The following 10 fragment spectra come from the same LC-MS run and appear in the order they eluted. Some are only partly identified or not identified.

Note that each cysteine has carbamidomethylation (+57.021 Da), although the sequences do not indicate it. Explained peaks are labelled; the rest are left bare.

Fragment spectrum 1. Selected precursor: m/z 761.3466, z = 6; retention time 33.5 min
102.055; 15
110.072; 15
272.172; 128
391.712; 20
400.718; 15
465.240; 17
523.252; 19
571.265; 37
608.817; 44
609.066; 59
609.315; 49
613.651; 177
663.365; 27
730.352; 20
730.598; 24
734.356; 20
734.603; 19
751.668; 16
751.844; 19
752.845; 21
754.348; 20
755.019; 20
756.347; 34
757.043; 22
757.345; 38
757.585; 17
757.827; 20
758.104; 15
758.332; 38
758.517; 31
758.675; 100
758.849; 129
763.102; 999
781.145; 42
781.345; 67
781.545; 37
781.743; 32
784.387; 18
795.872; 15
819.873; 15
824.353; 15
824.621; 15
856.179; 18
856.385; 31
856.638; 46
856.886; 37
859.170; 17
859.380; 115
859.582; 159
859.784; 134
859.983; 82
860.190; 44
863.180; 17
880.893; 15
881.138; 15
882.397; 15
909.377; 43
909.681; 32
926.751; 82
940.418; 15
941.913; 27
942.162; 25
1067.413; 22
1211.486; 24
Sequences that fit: unknown
Observed mass: 4562.036 Da

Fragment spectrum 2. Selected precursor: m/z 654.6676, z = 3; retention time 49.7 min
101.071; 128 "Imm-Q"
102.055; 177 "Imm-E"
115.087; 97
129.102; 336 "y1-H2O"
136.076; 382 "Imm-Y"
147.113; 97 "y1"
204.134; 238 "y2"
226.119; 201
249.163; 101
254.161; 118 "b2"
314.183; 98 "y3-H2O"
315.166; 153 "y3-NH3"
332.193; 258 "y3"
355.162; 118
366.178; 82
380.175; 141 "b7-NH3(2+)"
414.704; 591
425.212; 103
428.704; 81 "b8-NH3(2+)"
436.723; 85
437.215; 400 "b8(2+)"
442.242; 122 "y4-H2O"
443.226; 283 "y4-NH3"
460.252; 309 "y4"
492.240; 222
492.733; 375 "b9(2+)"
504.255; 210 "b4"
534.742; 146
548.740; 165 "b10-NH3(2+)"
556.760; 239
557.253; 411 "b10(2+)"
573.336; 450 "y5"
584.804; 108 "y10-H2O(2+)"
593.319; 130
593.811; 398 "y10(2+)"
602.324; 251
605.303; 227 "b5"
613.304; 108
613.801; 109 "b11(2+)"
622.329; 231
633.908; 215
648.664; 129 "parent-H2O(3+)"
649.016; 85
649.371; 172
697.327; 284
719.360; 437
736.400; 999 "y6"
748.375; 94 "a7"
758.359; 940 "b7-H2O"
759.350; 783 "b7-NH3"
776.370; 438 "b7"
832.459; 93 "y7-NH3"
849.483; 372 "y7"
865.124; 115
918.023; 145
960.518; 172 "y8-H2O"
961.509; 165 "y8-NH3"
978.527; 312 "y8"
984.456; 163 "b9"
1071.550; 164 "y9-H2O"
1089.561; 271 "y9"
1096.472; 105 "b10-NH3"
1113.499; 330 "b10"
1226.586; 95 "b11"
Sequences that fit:
1. RPSYTNGPQ(-nh3)EIYIQQGK (fairly high, 85%)
Molecular formula: C87H132N24O28
Calculated mass: 1960.9643 Da
Observed mass: 1960.981 Da
Residues the ladder does not order: R1-P2, S3-Y4, N6-G7

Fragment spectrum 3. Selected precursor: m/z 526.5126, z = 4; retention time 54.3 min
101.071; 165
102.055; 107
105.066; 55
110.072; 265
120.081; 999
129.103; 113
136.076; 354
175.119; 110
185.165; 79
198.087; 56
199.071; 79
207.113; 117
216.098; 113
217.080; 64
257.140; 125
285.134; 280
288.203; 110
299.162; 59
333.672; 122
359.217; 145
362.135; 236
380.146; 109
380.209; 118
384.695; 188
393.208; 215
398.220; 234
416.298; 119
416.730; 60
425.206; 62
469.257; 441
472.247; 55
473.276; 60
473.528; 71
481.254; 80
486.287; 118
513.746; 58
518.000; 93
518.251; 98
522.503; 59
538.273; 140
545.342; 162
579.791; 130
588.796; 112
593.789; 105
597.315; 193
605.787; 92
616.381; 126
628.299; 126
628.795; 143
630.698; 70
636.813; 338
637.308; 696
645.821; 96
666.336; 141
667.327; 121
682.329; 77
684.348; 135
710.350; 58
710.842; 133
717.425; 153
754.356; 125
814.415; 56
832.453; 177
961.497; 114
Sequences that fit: no peptide assigned
Observed mass: 2102.021 Da

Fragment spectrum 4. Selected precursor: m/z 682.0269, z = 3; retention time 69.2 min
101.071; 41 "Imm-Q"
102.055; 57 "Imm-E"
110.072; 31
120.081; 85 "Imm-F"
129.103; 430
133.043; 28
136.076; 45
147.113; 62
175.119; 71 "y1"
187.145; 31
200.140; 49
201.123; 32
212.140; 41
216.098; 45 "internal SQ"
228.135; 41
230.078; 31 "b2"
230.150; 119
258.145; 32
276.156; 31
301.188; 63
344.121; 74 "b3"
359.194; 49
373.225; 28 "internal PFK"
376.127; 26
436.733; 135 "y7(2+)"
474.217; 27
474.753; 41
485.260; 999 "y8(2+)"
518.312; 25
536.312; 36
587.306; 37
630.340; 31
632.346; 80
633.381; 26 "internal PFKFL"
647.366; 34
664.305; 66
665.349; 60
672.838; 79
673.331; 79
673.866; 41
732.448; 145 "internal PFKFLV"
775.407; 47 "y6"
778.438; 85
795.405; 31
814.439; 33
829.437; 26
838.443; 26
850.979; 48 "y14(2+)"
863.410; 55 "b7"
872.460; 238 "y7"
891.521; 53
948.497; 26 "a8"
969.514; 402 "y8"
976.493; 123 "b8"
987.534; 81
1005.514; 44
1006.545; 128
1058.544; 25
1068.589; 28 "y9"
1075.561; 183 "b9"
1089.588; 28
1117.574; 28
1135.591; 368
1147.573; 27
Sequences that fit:
1. NN(deam)NPFKFLVPPQESQKR (low, 55%)
2. N(deam)NNPFKFLVPPQESQKR (low, 45%)
These differ only in where the modification sits.
Observed mass: 2043.059 Da

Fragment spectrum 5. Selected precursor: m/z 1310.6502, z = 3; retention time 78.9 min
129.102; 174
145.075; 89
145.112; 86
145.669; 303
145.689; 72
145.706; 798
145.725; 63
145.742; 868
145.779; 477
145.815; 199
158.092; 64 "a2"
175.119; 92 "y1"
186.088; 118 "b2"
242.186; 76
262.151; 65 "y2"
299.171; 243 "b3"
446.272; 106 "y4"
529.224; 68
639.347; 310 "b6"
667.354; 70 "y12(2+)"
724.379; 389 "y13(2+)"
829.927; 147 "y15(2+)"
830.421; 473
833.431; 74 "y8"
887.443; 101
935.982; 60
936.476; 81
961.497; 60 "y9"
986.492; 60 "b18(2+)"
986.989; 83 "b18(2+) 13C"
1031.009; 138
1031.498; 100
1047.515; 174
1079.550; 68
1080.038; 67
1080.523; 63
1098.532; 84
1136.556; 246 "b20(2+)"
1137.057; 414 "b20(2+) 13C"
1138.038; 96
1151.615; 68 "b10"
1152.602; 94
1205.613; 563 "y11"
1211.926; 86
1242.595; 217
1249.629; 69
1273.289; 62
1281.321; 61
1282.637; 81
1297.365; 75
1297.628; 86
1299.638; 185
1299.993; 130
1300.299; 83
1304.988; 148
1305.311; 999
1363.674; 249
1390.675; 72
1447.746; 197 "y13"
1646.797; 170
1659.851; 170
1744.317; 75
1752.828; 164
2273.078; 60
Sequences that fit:
1. NALKPDNRIESEGGFIETWNPNNKPFQCAGVALSR (fairly high, 90%)
Molecular formula: C171H265N51O54S
Calculated mass: 3928.9279 Da
Observed mass: 3928.929 Da
Residues the ladder does not order: N1-A2, K4-D6, N7-E10, S11-T18, W19-N20, P21-N22, P25-F26, C28-V31, A32-L33

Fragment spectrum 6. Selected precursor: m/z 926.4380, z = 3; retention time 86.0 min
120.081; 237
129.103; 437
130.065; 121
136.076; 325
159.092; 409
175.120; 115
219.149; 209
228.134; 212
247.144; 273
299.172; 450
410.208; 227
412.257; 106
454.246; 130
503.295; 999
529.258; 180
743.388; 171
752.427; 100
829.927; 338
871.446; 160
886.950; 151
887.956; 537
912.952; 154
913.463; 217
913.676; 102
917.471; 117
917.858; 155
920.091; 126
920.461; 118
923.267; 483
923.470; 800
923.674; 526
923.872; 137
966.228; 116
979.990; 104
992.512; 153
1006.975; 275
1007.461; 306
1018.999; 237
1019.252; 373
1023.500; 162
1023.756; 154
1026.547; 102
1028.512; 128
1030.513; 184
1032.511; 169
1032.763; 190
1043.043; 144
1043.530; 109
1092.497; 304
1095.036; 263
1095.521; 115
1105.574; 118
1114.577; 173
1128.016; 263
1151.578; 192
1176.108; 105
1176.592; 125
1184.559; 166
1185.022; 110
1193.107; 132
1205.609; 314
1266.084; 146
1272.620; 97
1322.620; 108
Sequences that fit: unidentified
Observed mass: 2776.292 Da

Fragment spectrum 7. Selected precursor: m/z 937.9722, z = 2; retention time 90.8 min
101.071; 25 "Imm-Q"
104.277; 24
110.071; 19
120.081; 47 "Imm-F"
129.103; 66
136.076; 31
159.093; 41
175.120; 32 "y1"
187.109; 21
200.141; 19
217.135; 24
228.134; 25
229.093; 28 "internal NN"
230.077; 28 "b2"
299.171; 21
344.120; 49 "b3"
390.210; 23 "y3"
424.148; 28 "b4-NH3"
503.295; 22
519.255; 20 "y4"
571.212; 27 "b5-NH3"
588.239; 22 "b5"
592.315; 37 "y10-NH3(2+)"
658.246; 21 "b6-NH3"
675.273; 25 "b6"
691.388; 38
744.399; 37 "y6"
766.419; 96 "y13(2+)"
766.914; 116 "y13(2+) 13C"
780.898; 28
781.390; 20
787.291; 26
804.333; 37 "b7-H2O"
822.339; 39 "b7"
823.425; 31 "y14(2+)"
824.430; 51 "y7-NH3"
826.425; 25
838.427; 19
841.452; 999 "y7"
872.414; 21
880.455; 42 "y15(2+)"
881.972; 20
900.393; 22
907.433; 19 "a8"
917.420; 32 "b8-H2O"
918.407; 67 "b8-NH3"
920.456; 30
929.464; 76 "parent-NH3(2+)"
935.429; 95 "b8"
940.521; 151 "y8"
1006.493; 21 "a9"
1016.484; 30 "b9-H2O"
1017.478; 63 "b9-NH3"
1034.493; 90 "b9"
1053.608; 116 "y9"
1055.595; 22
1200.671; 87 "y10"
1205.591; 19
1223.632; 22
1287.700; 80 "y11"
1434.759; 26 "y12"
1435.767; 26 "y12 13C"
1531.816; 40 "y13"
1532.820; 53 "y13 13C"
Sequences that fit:
1. N(deam)NNPFSFLVPPKESQR (low, 50%)
2. NN(deam)NPFSFLVPPKESQR (low, 45%)
These differ only in where the modification sits.
Observed mass: 1873.930 Da

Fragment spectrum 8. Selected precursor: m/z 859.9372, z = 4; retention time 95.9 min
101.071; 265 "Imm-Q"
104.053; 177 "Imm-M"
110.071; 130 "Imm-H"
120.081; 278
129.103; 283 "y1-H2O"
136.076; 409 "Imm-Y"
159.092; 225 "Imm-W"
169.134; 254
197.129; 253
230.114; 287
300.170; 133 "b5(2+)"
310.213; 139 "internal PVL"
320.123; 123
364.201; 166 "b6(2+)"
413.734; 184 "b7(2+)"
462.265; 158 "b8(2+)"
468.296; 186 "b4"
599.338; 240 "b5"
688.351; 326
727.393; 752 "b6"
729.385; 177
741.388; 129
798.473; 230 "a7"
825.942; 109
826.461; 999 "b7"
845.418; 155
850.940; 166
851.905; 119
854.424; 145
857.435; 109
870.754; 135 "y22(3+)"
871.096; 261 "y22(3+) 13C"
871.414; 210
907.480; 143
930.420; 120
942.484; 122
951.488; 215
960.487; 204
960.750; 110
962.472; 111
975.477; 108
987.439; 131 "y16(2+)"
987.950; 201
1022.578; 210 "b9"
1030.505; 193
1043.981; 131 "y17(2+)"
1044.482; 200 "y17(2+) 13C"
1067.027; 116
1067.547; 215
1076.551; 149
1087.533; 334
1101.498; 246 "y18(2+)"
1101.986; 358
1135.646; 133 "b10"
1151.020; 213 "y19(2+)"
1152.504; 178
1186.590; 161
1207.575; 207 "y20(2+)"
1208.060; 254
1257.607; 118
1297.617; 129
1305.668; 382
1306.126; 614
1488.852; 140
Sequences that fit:
1. RTPLMQVPVLVDLN(deam)GNHLWVNCEQHYSSK at M+1 (low, 40%)
2. RTPLMQVPVLVDLNGN(deam)HLWVNCEQHYSSK at M+1 (very low, 20%)
3. RTPLMQVPVLVDLNGNHLWVN(deam)CEQHYSSK at M+1 (very low, 15%)
4. RTPLMQVPVLVDLNGNHLWVNCEQ(deam)HYSSK at M+1 (very low, 5%)
Observed mass: 3435.720 Da (M+1 peak)

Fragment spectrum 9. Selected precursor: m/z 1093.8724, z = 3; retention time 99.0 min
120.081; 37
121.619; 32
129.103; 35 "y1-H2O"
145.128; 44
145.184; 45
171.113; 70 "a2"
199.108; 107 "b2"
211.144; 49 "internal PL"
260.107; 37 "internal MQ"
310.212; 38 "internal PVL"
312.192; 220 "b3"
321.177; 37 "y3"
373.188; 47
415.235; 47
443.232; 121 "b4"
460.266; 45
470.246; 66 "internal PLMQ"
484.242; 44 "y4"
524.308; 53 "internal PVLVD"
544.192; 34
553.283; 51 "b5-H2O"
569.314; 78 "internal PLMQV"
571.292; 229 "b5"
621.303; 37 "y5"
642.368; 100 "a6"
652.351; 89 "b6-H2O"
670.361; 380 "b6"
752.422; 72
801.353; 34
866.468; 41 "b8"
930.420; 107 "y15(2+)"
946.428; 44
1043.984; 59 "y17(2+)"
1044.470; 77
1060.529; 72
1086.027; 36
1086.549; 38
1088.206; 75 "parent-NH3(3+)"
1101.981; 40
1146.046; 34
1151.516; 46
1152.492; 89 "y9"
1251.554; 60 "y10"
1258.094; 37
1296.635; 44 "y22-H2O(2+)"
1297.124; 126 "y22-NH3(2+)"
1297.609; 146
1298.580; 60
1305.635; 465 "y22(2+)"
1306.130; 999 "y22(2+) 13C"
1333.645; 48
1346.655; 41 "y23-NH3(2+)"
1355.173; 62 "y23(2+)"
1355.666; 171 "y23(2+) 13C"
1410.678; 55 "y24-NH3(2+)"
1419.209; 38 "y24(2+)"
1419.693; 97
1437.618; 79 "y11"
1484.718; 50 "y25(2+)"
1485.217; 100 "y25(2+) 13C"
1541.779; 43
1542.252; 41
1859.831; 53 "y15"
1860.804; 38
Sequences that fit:
1. TPLMQVPVLVDLNGN(deam)HLWVNCEQHYSSK (fairly high, 90%)
2. TPLMQVPVLVDLN(deam)GNHLWVNCEQHYSSK (very low, 5%)
These differ only in where the modification sits.
Molecular formula: C145H223N39O44S2
Calculated mass: 3278.5853 Da
Observed mass: 3278.595 Da
Residues the ladder does not order: T1-P2, P7-V8, L9-D11, L12-N13, G14-L17, N20-Q23, S26-K28

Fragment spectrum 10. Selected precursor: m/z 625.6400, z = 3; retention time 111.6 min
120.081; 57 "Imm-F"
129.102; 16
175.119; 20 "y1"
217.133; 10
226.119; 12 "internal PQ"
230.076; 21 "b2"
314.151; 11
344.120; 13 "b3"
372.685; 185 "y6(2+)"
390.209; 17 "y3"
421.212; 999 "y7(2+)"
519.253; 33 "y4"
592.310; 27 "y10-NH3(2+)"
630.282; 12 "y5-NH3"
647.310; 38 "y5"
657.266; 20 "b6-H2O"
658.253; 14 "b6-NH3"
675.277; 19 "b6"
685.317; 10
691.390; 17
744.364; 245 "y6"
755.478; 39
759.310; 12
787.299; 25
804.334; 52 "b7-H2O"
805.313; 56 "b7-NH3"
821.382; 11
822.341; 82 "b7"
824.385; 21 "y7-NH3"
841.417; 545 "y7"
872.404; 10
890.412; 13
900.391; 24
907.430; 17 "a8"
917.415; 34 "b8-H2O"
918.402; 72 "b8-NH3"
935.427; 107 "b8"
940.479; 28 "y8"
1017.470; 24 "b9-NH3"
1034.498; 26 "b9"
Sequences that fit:
1. NN(deam)NPFSFLVPPQESQR (medium, 70%)
2. N(deam)NNPFSFLVPPQESQR (very low, 25%)
These differ only in where the modification sits.
Observed mass: 1873.898 Da

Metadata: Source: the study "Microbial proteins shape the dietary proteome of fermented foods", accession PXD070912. The sample: material: tempeh; extract: SDS lysate, S-Trap tryptic peptides. Cleavage enzyme: trypsin. The spectra come from Orbitrap Exploris 480, and fragmentation was by HCD.